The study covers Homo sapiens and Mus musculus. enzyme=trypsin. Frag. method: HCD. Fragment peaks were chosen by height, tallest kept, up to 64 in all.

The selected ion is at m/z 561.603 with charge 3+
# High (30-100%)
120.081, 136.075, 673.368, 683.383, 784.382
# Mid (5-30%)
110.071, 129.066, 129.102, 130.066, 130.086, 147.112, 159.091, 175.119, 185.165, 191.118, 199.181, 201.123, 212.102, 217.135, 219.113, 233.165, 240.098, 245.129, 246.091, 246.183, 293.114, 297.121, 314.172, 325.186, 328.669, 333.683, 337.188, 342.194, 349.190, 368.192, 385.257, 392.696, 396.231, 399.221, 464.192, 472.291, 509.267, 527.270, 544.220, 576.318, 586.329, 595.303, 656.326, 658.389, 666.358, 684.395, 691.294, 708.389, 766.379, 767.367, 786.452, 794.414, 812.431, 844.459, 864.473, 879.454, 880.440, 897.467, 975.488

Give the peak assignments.
y1 175.12, y3 385.26, y4 472.29, y5 586.33, y6 683.38, y6(2+) 342.19, y7 812.43, y8 975.49, b2 219.11, b4 464.19, y6-NH3 666.36, y6-NH3(2+) 333.68, y7-H2O 794.41, b5-NH3 544.22, b6-NH3 691.29, a2 191.12, internal NP 212.10, internal PF-CO 217.14, internal PF 245.13, internal MN 246.09, internal YE 293.11, imm. F 120.08, imm. Y 136.08

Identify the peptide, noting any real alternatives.
FAMNPFYEPNSPIR
How sure: 99%
Looks chimeric with: SPLTQEQLIPNLAMK, 3+, precursor 561.64. Ions: y1 147.11, y3 349.19, b4 399.22, y5 576.32, b6 656.33, y6 673.37, b7 784.38, y7 786.45, b8 897.47